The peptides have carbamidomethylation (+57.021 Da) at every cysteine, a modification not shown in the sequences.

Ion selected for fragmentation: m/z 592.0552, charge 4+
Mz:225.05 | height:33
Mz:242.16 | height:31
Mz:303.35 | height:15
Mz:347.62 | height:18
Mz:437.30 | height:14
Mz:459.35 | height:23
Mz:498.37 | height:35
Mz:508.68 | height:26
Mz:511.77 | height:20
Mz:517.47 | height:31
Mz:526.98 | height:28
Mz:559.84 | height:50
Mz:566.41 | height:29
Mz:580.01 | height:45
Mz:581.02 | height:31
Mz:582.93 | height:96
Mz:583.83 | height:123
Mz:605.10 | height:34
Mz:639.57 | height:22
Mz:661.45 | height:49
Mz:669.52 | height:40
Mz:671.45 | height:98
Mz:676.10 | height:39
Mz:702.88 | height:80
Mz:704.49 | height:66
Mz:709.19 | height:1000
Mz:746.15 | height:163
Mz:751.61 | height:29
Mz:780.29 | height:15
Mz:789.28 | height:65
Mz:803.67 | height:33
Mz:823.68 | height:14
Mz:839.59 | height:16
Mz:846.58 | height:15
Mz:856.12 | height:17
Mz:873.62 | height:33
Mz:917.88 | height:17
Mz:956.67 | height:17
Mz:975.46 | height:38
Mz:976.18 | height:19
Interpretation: LQLE(+14.02)ETDHQKNLLDEELQR, probability 0.25; or LQLEE(+14.02)TDHQKNLLDEELQR, probability 0.05
Precursor neutral mass: 2364.192 Da
Ions assigned for the first candidate:
Mz:225.05 | height:33 | ion:b2-NH3
Mz:242.16 | height:31 | ion:b2
Mz:303.35 | height:15 | ion:none
Mz:347.62 | height:18 | ion:none
Mz:437.30 | height:14 | ion:none
Mz:459.35 | height:23 | ion:none
Mz:498.37 | height:35 | ion:b4
Mz:508.68 | height:26 | ion:none
Mz:511.77 | height:20 | ion:none
Mz:517.47 | height:31 | ion:none
Mz:526.98 | height:28 | ion:none
Mz:559.84 | height:50 | ion:none
Mz:566.41 | height:29 | ion:none
Mz:580.01 | height:45 | ion:none
Mz:581.02 | height:31 | ion:none
Mz:582.93 | height:96 | ion:none
Mz:583.83 | height:123 | ion:none
Mz:605.10 | height:34 | ion:none
Mz:639.57 | height:22 | ion:none
Mz:661.45 | height:49 | ion:none
Mz:669.52 | height:40 | ion:none
Mz:671.45 | height:98 | ion:y16+++
Mz:676.10 | height:39 | ion:b11++
Mz:702.88 | height:80 | ion:y17-H2O+++
Mz:704.49 | height:66 | ion:none
Mz:709.19 | height:1000 | ion:none
Mz:746.15 | height:163 | ion:none
Mz:751.61 | height:29 | ion:y18+++
Mz:780.29 | height:15 | ion:none
Mz:789.28 | height:65 | ion:none
Mz:803.67 | height:33 | ion:none
Mz:823.68 | height:14 | ion:none
Mz:839.59 | height:16 | ion:none
Mz:846.58 | height:15 | ion:none
Mz:856.12 | height:17 | ion:none
Mz:873.62 | height:33 | ion:none
Mz:917.88 | height:17 | ion:none
Mz:956.67 | height:17 | ion:none
Mz:975.46 | height:38 | ion:b16++
Mz:976.18 | height:19 | ion:none

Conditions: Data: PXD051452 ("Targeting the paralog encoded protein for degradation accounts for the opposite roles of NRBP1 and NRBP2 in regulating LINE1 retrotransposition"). Species of origin: Homo sapiens. Digestion enzyme: trypsin. Fragment tolerance: 0.5 m/z.